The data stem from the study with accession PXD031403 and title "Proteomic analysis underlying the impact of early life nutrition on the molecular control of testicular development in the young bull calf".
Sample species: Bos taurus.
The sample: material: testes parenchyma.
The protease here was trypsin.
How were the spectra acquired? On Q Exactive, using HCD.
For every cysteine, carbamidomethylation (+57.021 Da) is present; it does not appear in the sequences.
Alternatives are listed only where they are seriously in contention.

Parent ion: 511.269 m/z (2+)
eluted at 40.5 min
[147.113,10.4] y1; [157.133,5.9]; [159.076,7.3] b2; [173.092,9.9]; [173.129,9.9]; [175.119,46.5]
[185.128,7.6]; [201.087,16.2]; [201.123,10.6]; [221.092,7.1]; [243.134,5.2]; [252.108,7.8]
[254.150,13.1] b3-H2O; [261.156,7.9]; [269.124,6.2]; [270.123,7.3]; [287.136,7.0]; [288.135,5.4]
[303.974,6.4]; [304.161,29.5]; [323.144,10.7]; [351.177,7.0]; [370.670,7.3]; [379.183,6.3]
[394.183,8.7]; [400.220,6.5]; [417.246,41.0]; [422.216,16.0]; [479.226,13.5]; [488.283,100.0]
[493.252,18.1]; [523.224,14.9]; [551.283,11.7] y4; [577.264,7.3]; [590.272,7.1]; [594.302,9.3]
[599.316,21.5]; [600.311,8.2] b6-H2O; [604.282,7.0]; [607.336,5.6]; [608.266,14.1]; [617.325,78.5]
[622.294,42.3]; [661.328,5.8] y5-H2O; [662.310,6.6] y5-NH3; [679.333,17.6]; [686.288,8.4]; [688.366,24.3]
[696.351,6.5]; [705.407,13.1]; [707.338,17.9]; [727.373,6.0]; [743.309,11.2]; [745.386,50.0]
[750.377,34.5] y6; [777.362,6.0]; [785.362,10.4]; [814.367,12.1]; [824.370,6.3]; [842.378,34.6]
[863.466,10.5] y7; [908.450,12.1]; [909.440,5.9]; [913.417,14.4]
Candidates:
  ASLAQFEQK (90%)
Molecular formula: C45H72N12O15 | Explained intensity: 11% | Measured neutral mass: 1020.523 Da
Probably co-isolated: VGGHAAEYGAEALER, charge 3, m/z 510.58; its peaks: y1 175.119, y2 304.161, b4 351.177, y3 417.246, b5 422.216, y4 488.283, b6 493.252, y5 617.325, b7 622.294, y6 688.366, y7 745.386, b8 785.362, b9 842.378, y8 908.450, b10 913.417